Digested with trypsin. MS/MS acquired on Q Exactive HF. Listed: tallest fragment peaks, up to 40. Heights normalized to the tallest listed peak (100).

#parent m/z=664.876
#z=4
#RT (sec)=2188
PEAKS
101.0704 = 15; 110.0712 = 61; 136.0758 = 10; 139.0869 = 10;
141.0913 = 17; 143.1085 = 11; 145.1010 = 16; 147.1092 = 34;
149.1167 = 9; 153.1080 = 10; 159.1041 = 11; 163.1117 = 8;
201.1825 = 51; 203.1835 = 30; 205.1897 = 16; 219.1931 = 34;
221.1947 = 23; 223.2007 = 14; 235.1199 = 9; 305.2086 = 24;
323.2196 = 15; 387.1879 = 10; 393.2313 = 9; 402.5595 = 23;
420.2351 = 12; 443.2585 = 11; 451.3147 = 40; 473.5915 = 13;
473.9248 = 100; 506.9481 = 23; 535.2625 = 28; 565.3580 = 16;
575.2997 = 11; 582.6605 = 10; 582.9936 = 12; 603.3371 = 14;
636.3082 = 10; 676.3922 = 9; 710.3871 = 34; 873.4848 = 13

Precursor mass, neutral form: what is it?
Neutral mass = 4 × (m/z − 1.00728) = 2655.475 Da.

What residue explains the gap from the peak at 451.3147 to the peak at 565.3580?
A gap of 114.0433 fits asparagine (N), residue mass 114.0429.

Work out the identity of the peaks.
y1 451.3147, y2 565.3580, b1 420.2351, b2 535.2625, b3 636.3082, b4++ 387.1879, b5++ 603.3371, b5+++ 402.5595, b7++ 710.3871, b7+++ 473.9248, b8+++ 506.9481, b10++ 873.4848, b10+++ 582.6605, y3-NH3 676.3922, imm. Q 101.0704, imm. H 110.0712, tag ion 305.2086, b10+++ isotope 582.9936

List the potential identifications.
* (itraq8)-DDTHK(itraq8)VDVINFAQNK(itraq8), probability 0.99